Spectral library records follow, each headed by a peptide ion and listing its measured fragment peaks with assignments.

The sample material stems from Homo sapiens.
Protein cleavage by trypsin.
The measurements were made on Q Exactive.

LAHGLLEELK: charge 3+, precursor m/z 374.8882
101.072 (7);
102.055 (35) E immonium;
110.072 (53) H immonium;
120.081 (100);
129.103 (80) y(1)-H2O+;
130.086 (59) y(1)-NH3+;
136.076 (37);
147.113 (99) y(1)+;
156.077 (34);
157.134 (18) a(2)+;
166.062 (8);
175.119 (57);
181.109 (12);
183.113 (12);
192.077 (14);
195.088 (22);
195.628 (12);
197.128 (7);
199.180 (7);
200.139 (34);
201.123 (8);
209.103 (48);
210.142 (12);
228.135 (12);
231.113 (13);
232.653 (51);
241.081 (7);
242.186 (7) y(2)-H2O+;
243.134 (7);
244.166 (20);
255.146 (7);
259.093 (17);
260.197 (77) y(2)+;
266.125 (21) int AHG;
266.684 (29);
287.007 (26);
289.006 (38);
289.195 (23);
290.161 (6);
294.118 (13);
322.188 (7) b(3)+;
351.210 (22);
357.068 (38);
357.696 (13);
359.066 (86);
371.229 (37) y(3)-H2O+;
372.177 (6) int LEE;
379.209 (50) b(4)+;
389.238 (7) y(3)+;
409.230 (53);
447.272 (21);
464.297 (26) a(5)+;
469.767 (7) y(8)++;
470.273 (8) y(8)++ isotope;
487.770 (7);
492.294 (54) b(5)+;
493.289 (12);
500.270 (29) y(4)-H2O+;
505.285 (14) y(9)++;
518.280 (45) y(4)+;
521.309 (23);
593.331 (19);
631.363 (8) y(5)+;
801.471 (26) y(7)+
How sure: 99%